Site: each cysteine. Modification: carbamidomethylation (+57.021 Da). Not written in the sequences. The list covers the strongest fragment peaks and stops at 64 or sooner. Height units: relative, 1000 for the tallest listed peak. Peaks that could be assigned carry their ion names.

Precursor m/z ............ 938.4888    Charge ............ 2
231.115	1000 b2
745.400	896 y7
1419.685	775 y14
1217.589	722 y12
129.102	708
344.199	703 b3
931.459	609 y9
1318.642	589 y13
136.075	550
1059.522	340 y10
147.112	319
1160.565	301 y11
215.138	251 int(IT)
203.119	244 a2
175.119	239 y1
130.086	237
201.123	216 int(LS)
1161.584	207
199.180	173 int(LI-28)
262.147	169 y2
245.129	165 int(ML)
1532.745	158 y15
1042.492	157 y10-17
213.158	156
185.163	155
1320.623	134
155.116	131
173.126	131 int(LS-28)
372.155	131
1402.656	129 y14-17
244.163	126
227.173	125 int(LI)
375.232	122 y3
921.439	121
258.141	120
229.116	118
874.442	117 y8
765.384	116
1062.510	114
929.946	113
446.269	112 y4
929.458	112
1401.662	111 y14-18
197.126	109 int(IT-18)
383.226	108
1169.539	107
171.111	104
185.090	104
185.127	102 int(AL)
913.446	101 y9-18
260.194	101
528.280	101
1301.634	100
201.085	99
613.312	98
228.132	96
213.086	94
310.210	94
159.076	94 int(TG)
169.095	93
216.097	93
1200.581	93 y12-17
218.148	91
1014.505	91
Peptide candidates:
#1 VMLITTGTQGEPMAALSR [99%]
Mods: none | Molecular formula: C79H138N22O26S2 | Intensity explained: 63% | Bond coverage: 14 of 17 | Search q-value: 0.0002

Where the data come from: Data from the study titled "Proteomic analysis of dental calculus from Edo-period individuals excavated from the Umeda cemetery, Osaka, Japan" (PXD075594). Palaeoproteomic analysis of dental calculus from premodern commoners buried in an urban cemetery, used to identify dietary proteins and assess the accessibility of food items. Calculus from each individual was extracted separately, and EDTA and pellet fractions were analysed by LC-MS/MS alongside bone collagen stable isotope analysis. Conditions of this sample: organism: Homo sapiens; material: dental calculus (archaeological). Digest: trypsin. Peptides were fragmented with HCD and the spectra were recorded on Q Exactive Plus.